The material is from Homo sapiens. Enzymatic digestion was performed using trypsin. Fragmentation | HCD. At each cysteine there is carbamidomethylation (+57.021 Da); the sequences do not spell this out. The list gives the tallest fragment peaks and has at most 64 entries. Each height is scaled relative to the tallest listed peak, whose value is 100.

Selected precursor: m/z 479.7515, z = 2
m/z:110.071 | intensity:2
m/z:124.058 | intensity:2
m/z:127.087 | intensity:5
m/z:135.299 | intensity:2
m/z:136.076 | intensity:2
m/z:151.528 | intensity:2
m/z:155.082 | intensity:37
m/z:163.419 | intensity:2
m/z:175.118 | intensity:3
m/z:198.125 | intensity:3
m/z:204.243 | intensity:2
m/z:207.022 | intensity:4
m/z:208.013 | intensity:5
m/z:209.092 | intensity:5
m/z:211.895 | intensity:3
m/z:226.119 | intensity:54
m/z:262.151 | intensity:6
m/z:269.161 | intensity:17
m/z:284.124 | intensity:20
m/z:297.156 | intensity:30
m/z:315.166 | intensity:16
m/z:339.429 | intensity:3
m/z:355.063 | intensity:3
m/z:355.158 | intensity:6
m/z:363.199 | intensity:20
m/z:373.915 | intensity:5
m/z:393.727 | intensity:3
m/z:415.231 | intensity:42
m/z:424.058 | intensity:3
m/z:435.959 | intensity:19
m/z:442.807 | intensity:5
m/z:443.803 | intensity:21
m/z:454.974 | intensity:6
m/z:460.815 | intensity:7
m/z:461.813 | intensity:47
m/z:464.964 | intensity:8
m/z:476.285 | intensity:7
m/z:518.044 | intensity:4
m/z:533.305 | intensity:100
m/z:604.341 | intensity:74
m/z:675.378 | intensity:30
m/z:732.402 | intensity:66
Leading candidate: (ac)-SPGAAGLTSR [confident, 99%]
Mods: acetylation on the N-terminus
Molecular formula: C39H67N13O15
Precursor error: +0.5 ppm
Intensity explained: 72%
Bonds covered: 9 of 9
From protein: HCLS1-binding protein 3 (HS1BP3, Q53T59)
Protein positions: 139-148
Protein's organism: Homo sapiens
Order not fixed by the main ion series: none
Fragment ions: y(5) (533.305); y(6) (604.341); y(8) (732.402); PGA internal (226.119); y(9)^2+ (415.231); PG internal (155.082); y(7) (675.378); PGAA internal (297.156); y(3) (363.199); b(3) (284.124); y(4) (476.285); y(2) (262.151); b(4) (355.158); b(2)-18 (209.092); PG-28 internal (127.087); y(1) (175.118)